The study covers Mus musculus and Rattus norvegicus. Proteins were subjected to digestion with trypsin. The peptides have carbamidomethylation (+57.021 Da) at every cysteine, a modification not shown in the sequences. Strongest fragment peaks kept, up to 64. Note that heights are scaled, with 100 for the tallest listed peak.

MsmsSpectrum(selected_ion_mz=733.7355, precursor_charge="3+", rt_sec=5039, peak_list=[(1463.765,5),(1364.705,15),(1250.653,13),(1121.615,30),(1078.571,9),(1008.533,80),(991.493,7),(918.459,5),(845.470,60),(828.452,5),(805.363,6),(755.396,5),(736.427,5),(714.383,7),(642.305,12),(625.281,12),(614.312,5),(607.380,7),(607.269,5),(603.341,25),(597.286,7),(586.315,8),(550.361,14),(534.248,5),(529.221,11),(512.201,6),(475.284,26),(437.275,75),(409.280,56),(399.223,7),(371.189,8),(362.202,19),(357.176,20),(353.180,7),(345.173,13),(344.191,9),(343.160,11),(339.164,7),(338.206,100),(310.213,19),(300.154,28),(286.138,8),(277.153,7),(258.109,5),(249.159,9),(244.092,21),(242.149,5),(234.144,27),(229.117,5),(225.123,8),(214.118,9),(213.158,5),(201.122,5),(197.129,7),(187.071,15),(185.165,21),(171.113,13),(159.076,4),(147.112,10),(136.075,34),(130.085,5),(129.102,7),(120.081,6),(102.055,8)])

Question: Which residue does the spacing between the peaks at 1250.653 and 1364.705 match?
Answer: Here the gap is 114.052, a match for asparagine (N) with its residue mass of 114.043.

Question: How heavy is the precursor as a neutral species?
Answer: Result 2198.185 Da; calc: (m/z − 1.00728) × 3.

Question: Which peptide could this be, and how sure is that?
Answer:
* [Gln->pyro-Glu]-QLLVLGEVNELYLEQLQSK (near certain, 99%)

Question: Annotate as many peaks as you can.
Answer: 102.055 -> imm. E, 129.102 -> y1-H2O, 130.085 -> y1-NH3, 136.075 -> imm. Y, 147.112 -> y1, 159.076 -> int(GE-CO), 171.113 -> int(LG), 185.165 -> int(LV-CO), 187.071 -> int(GE), 197.129 -> a2, 201.122 -> int(EV-CO), 213.158 -> int(LV), 214.118 -> int(VN), 225.123 -> b2, 229.117 -> int(EV), 234.144 -> y2, 242.149 -> int(QL), 244.092 -> int(NE), 249.159 -> int(LY-CO), 258.109 -> int(EQ), 277.153 -> int(LY), 286.138 -> int(GEV), 300.154 -> int(LGE), 310.213 -> a3, 338.206 -> b3, 339.164 -> int(NEL-H2O), 343.160 -> int(EVN), 344.191 -> y3-H2O, 345.173 -> y3-NH3, 353.180 -> int(LEQ-H2O), 357.176 -> int(NEL), 362.202 -> y3, 371.189 -> int(LEQ), 399.223 -> int(VLGE), 409.280 -> a4, 437.275 -> b4, 475.284 -> y4, 534.248 -> int(YLEQ), 550.361 -> b5, 586.315 -> y5-NH3, 603.341 -> y5, 607.380 -> b6, 714.383 -> y6-H2O, 736.427 -> b7, 845.470 -> y7, 1008.533 -> y8, 1078.571 -> b10, 1121.615 -> y9, 1250.653 -> y10, 1364.705 -> y11, 1463.765 -> y12

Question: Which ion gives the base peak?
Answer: It is b3 at m/z 338.206: the first 3 residues (QLL), charge 1+.

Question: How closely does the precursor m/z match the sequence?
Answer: The calculated m/z is 733.7351, so the error is +0.6 ppm.